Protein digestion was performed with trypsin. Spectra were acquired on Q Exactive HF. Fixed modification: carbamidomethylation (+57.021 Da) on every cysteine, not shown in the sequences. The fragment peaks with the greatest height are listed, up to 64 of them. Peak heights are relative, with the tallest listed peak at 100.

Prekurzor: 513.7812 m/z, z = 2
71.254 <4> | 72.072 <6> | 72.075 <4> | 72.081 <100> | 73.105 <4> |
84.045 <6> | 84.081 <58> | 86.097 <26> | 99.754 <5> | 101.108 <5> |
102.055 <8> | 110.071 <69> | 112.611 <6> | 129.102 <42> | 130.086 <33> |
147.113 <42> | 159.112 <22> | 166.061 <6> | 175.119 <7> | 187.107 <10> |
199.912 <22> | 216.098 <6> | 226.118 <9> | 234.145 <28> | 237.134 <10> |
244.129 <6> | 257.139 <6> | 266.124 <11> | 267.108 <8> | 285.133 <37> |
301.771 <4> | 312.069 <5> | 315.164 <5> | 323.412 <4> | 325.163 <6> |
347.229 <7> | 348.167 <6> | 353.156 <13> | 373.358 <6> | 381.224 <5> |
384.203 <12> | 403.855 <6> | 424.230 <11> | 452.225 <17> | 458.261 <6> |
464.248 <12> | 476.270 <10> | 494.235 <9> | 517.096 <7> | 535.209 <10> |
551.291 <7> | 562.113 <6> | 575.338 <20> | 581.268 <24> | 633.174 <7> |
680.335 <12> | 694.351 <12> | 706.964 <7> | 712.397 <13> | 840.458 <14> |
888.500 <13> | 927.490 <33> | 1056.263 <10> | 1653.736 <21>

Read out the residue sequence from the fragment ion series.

The neutral mass is 1025.548 Da for the 2+ precursor at m/z 513.7812.

y series, read from the C-terminus, starting from water plus a proton (19.018):
y1 147.113: +128.095 = K
y2 234.145: +87.032 = S
y3 347.229: +113.084 = L/I
y4 476.270: +129.041 = E
y5 575.338: +99.068 = V
y6 712.397: +137.059 = H
y? 840.458: +128.061 = tentatively Q, or A + G, order unknown
y? 927.490: +87.032 = S
Between the last y ion and the whole peptide (MH+): 99.07 = V

b series (read from the N-terminus; start 1.007, a proton):
b2 187.107: +186.100 = tentatively S + V, order unknown
b3 244.129: +57.022 = G
b4 315.164: +71.035 = A
b5 452.225: +137.061 = H
b6 551.291: +99.066 = V
b7 680.335: +129.044 = E
Between the last b ion and the whole peptide (MH+ - H2O): 328.21 = an unresolved gap

Matched to VSGAHVEISK, 1025.551 Da calc. Telling L from I takes more than these masses.

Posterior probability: 99%
Fragment ions: immonium V = 72.081, immonium H = 110.071, immonium K-NH3 = 84.081, y(1)-H2O = 129.102, y(1) = 147.113, y(9) = 927.490, y(1)-NH3 = 130.086, y(2) = 234.145, immonium L/I = 86.097, a(2) = 159.112, y(5) = 575.338, b(5) = 452.225, y(8) = 840.458, y(6) = 712.397, int SGAH = 353.156, y(9)^2 = 464.248, b(7) = 680.335, a(5) = 424.230, int GAH = 266.124, int HV = 237.134, b(2) = 187.107, y(4) = 476.270, b(3)-H2O = 226.118, immonium E = 102.055, y(3) = 347.229, b(6) = 551.291, immonium E-H2O = 84.045, b(3) = 244.129, int SGA = 216.098, y(4)-H2O = 458.261, b(4) = 315.164, immonium K = 101.108